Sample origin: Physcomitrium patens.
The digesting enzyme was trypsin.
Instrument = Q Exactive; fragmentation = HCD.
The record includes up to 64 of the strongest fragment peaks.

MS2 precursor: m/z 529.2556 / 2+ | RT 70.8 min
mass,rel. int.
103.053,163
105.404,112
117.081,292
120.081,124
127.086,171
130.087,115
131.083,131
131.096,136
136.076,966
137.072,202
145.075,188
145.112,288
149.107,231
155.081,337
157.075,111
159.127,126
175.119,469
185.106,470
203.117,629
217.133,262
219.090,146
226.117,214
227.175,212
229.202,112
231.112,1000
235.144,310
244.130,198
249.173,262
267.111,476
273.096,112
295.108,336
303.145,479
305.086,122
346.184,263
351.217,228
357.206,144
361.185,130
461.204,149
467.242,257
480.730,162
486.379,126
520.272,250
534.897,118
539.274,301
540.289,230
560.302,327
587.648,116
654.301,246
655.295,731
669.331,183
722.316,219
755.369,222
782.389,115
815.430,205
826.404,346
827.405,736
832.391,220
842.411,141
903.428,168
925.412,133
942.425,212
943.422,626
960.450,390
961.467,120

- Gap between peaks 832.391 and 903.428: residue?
  The interval measures 71.037 and matches alanine (A), residue mass 71.037.

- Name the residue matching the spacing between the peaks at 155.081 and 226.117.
  The residue mass of alanine (A) is 71.037, which matches the gap of 71.036.

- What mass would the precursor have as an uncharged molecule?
  Neutral mass = 2 × (m/z − 1.00728) = 1056.497 Da.

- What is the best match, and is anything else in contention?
  PGAYEHLDR, 0.99

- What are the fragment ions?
  a2+ 127.086, immonium Y 136.076, b2-H2O+ 137.072, b2+ 155.081, y1+ 175.119, b3+ 226.117, y8++ 480.730, y4+ 540.289, y5+ 669.331, y6+ 832.391, y7+ 903.428, y8-H2O+ 942.425, y8-NH3+ 943.422, y8+ 960.450

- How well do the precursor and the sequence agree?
  The error is -2.1 ppm relative to the theoretical m/z of 529.2567.

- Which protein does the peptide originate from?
  glutamate-1-semialdehyde 2,1-aminomutase (LOC112278364, A0A2K1IAM0), residues 378 to 386.